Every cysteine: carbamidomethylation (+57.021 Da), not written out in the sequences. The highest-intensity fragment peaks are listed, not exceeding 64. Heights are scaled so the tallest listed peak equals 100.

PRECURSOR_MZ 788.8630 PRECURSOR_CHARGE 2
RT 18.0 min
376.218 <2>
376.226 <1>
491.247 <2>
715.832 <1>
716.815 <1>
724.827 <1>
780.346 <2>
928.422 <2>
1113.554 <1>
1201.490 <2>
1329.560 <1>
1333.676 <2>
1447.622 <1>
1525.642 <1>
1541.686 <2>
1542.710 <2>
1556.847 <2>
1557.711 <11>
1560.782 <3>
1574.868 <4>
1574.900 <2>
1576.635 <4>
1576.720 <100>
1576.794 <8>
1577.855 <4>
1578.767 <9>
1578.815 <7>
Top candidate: GGGEYGKNWHDAGTK
Estimated confidence: probable, 90%
Modifications: none
Theoretical neutral mass: 1575.7066 Da
Share of listed intensity explained: 63%
Cleavages seen: 5 of 14
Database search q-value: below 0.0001
Order taken from the database: G1-Y5, G6-K7, N8-H10, A12-G13, T14-K15
Ion assignments:
* 1576.72 = p
* 376.22 = y4
* 780.35 = p-NH3^2+
* 928.42 = y8
* 1201.49 = b11
* 491.25 = y5
* 1329.56 = b13
* 1113.55 = y10

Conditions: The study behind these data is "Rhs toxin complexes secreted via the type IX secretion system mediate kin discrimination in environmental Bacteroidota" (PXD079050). Organism: Chryseobacterium nematophagum. Conditions of this sample: material: culture supernatant (secreted proteins); time: overnight culture; extract: TCA precipitation. The digest was prepared with trypsin. Note that the instrument was timsTOF HT.